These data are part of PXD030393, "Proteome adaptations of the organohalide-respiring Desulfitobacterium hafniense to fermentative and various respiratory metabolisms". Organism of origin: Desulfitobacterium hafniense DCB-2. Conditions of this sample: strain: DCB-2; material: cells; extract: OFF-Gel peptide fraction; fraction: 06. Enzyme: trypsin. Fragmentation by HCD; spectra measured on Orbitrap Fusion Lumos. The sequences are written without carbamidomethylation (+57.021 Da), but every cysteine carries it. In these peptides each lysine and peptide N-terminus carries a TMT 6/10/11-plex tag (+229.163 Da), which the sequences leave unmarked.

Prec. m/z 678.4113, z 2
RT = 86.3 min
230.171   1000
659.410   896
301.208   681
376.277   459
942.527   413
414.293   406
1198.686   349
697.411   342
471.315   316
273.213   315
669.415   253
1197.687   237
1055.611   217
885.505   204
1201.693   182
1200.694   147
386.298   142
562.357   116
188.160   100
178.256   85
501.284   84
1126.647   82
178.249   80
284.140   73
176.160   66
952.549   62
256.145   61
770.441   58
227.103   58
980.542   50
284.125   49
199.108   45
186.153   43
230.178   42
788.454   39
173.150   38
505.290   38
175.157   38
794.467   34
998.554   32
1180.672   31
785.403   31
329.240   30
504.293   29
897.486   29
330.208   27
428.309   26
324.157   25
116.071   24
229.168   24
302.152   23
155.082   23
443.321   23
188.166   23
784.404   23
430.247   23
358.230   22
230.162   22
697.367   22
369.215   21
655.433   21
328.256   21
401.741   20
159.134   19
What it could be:
* ALGPEPWK | confident, 99%
Mods: only the fixed ones | Molecular formula: C59[13C]8H104N12[15N]2O15 | Intensity explained: 75% | Bond coverage: 7 of 7 | From protein: Glycine--tRNA ligase alpha subunit (glyQ, B8FUJ1) | Position in protein: 42-49 | Organism: Desulfitobacterium hafniense | Residues the ladder does not order: none
Interpreted peaks:
376.28: y1
562.36: y2
659.41: y3
788.45: y4
885.51: y5
942.53: y6
1055.61: y7
301.21: b1
414.29: b2
471.32: b3
697.41: b5
794.47: b6
980.54: b7
770.44: y4-H2O
273.21: a1
386.30: a2
443.32: a3
669.42: a5
952.55: a7
155.08: GP internal
199.11: PE-CO internal
227.10: PE internal
256.15: PW-CO internal
284.13: GPE internal
284.14: PW internal
324.16: PEP internal
230.17: whole tag